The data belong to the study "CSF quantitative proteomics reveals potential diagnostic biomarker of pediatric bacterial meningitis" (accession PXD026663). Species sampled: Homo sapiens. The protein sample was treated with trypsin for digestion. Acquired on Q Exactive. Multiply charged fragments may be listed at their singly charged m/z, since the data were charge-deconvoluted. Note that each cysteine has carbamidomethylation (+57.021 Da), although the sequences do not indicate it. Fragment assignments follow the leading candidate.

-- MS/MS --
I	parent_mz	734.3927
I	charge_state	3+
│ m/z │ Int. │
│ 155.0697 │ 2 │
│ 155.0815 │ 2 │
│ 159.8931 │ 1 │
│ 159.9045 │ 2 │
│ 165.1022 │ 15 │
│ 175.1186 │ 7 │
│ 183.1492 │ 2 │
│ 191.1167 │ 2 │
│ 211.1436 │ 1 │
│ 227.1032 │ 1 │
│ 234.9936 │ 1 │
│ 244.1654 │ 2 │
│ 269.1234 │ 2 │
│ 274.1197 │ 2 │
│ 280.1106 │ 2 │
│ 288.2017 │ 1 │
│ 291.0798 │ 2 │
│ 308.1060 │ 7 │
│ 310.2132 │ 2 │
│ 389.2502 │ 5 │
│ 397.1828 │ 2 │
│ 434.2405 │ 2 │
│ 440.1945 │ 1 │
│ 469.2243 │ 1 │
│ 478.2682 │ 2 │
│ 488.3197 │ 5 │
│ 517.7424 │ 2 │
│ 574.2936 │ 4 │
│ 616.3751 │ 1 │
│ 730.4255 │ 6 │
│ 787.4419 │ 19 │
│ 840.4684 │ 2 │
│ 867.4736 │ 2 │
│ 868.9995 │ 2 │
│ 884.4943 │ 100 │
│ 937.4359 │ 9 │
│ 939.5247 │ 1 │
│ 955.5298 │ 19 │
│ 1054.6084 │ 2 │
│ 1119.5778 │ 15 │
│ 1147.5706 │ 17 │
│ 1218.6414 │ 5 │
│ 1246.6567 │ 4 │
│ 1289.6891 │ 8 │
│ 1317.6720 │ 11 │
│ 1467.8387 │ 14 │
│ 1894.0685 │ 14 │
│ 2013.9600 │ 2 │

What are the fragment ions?
155.0815 = int(PG), 175.1186 = y1+, 183.1492 = int(PL-CO), 211.1436 = int(PL), 269.1234 = int(PGN), 280.1106 = a2+, 288.2017 = y2+, 308.1060 = b2+, 310.2132 = int(PLV), 389.2502 = y3+, 397.1828 = int(PGNQ), 434.2405 = y8-NH3++, 469.2243 = b8++, 478.2682 = y9++, 488.3197 = y4+, 517.7424 = b9++, 574.2936 = b10++, 616.3751 = y5+, 730.4255 = y6+, 787.4419 = y7+, 867.4736 = y8-NH3+, 884.4943 = y8+, 937.4359 = b8+, 955.5298 = y9+, 1054.6084 = y10+, 1119.5778 = a10+, 1147.5706 = b10+, 1289.6891 = a12+, 1317.6720 = b12+, 1894.0685 = y18+

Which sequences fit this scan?
FCGTFRPAPLVAPGNQVTLR 0.99